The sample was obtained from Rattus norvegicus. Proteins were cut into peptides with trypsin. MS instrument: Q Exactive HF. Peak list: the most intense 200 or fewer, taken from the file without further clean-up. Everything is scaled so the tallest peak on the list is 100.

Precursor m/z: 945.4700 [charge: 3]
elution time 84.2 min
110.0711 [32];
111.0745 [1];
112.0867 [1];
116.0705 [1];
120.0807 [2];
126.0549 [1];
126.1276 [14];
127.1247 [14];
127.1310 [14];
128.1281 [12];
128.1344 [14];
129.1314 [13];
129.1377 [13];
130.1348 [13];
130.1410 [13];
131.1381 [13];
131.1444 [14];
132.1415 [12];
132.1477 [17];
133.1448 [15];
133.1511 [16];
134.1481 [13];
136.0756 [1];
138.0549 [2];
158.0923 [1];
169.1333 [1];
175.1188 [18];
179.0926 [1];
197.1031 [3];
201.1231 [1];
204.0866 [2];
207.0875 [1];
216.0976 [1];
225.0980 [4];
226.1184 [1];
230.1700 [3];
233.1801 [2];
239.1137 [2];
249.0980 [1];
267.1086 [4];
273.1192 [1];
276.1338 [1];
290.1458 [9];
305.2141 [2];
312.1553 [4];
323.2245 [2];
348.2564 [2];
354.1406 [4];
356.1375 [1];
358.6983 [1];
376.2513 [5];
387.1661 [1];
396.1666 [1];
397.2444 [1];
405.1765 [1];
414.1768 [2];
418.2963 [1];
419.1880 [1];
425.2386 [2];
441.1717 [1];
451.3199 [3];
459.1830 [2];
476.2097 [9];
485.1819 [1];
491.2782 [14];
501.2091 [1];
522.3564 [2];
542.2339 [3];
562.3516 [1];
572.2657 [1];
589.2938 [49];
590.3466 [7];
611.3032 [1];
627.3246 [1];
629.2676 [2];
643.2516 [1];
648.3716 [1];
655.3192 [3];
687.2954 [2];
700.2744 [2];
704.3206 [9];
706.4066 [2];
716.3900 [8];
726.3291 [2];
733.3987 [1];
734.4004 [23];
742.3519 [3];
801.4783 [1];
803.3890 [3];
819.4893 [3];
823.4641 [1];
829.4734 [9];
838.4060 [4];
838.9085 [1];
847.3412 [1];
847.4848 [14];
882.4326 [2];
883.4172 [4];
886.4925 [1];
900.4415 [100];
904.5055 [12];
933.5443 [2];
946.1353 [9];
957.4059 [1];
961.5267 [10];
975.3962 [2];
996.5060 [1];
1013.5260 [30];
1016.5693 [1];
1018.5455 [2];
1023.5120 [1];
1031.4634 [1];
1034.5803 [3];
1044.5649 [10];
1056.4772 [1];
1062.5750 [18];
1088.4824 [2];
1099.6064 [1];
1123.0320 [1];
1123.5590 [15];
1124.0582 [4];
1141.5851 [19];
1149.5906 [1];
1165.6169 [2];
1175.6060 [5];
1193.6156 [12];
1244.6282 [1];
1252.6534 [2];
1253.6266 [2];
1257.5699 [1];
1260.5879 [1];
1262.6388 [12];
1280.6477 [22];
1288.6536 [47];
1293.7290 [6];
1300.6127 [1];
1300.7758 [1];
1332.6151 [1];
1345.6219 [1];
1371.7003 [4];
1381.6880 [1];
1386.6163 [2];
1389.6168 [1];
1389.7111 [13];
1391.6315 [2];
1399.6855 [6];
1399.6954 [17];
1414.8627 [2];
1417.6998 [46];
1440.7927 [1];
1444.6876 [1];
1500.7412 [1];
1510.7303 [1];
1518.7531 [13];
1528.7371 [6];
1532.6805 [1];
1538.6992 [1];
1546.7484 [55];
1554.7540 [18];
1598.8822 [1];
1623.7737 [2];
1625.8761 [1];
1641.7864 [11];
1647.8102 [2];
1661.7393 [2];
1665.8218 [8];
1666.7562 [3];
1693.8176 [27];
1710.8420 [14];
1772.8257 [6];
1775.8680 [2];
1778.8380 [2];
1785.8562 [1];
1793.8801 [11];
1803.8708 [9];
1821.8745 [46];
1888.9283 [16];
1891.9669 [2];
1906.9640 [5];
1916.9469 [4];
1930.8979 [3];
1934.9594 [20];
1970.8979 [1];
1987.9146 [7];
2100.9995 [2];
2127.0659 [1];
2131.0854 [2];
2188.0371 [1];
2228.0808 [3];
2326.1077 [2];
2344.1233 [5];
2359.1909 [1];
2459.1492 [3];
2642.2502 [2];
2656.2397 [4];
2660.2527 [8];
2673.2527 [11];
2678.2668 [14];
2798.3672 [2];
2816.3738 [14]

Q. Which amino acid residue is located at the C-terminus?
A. Arginine, symbol R.

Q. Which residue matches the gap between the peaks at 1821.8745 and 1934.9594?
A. Gap 113.0849: leucine or isoleucine (L/I), residue mass 113.0841.

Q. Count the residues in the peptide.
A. Number of residues: 24.

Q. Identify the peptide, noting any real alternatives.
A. [+304.2071]-ADVGSIGGTMSHEFQLPVDIGEDR (99%)

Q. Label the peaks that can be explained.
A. y(1) 175.1188, y(2) 290.1458, y(3) 419.1880, y(4) 476.2097, y(5) 589.2938, y(6) 704.3206, y(7) 803.3890, y(8) 900.4415, y(9) 1013.5260, y(10) 1141.5851, y(11) 1288.6536, y(13) 1554.7540, y(14) 1641.7864, y(15) 1772.8257, y(17) 1930.8979, y(18) 1987.9146, y(19) 2100.9995, y(20) 2188.0371, y(21)²⁺ 1123.0320, y(22) 2344.1233, y(23) 2459.1492, b(1) 376.2513, b(2) 491.2782, b(3) 590.3466, b(5) 734.4004, b(6) 847.4848, b(7) 904.5055, b(8) 961.5267, b(9) 1062.5750, b(10) 1193.6156, b(11) 1280.6477, b(12) 1417.6998, b(13) 1546.7484, b(14) 1693.8176, b(15) 1821.8745, b(16) 1934.9594, b(18) 2131.0854, b(19)²⁺ 1123.5590, b(20) 2359.1909, y(1)-NH3 158.0923, y(2)-NH3 273.1192, y(4)-NH3 459.1830, y(5)-NH3 572.2657, y(6)-NH3 687.2954, y(8)-H2O 882.4326, y(8)-NH3 883.4172, y(9)-NH3 996.5060, y(12)-H2O 1399.6855, y(14)-H2O 1623.7737, y(18)-NH3 1970.8979, y(22)-H2O 2326.1077, b(5)-H2O 716.3900, b(6)-H2O 829.4734, b(7)-H2O 886.4925, b(9)-H2O 1044.5649, b(10)-H2O 1175.6060, b(11)-H2O 1262.6388, b(12)-H2O 1399.6954, b(13)-H2O 1528.7371, b(14)-H2O²⁺ 838.4060, b(15)-H2O 1803.8708, b(16)-H2O 1916.9469, b(19)-H2O 2228.0808, b(23)-H2O 2642.2502, a(1) 348.2564, a(3) 562.3516, a(5) 706.4066, a(6) 819.4893, a(9) 1034.5803, a(10) 1165.6169, a(11) 1252.6534, a(12) 1389.7111, a(13) 1518.7531, a(14) 1665.8218, a(15) 1793.8801, a(16) 1906.9640, int SH-CO 197.1031, int SI 201.1231, int SH-H2O 207.0875, int GGT 216.0976, int SH 225.0980, int HE-CO 239.1137, int HE-H2O 249.0980, int HE 267.1086, int FQ 276.1338, int PVD 312.1553, int SHE 354.1406, int MSH 356.1375, int EFQ-H2O 387.1661, int HEF-H2O 396.1666, int EFQ 405.1765, int HEF 414.1768, int LPVD 425.2386, int MSHE 485.1819, int SHEF 501.2091, int HEFQ 542.2339, int PVDIGE 611.3032, imm. H 110.0711, imm. R-NH3 112.0867, imm. F 120.0807, intact tag 305.2141, reporter ion 126.1276, reporter ion 127.1247, reporter ion 127.1310, reporter ion 128.1281, reporter ion 128.1344, reporter ion 129.1314, reporter ion 129.1377, reporter ion 130.1348, reporter ion 130.1410, reporter ion 131.1381, reporter ion 131.1444, reporter ion 132.1415, reporter ion 132.1477, reporter ion 133.1448, reporter ion 133.1511, reporter ion 134.1481, imm. H isotope 111.0745, b(14)-H2O²⁺ isotope 838.9085, b(19)²⁺ isotope 1124.0582

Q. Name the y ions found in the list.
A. y1, y2, y3, y4, y5, y6, y7, y8, y9, y10, y11, y13, y14, y15, y17, y18, y19, y20, y21, y22 and y23.

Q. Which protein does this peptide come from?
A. Probable proline--tRNA ligase, mitochondrial (Pars2, Q5M7W7), residues 246 to 269.

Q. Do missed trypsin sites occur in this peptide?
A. It has none.

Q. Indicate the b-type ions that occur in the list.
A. b1, b2, b3, b5, b6, b7, b8, b9, b10, b11, b12, b13, b14, b15, b16, b18, b19 and b20.